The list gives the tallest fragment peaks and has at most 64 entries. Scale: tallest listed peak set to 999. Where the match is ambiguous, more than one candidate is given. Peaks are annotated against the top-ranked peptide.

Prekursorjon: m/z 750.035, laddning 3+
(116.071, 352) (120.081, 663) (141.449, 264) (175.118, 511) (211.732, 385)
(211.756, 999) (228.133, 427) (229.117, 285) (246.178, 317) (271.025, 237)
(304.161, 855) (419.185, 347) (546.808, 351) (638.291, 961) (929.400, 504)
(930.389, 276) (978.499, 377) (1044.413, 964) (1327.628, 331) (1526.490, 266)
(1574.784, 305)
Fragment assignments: 175.118 [y1 +R], 304.161 [y2 +E], 419.185 [y3 +D], 929.400 [y7], 1044.413 [y8 +D], 1327.628 [y11 +GLL], 638.291 [b7], 978.499 [b11], 228.133 [internal-IGG], 229.117 [internal-LD], 120.081 [immonium F]
Candidate: GHGTDVAIIGGLLDFDTFDER
How sure: good
Lower-ranked matches: none close
Modified residues: none | Chemical formula: C99H150N26O34 | Calculated mass: 2247.0808 Da | Backbone bonds with an ion: 8 of 20 | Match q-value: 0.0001 | Protein: Probable L-serine dehydratase, beta chain (sdaAB, O34635) | Precursor neutral mass: 2247.083 Da

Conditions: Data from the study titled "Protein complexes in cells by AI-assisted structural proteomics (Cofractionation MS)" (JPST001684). Species: Bacillus subtilis subsp. subtilis str. 168. Conditions of this sample: strain: 168. The enzyme used for digestion was trypsin. What were the spectra measured on? Q Exactive.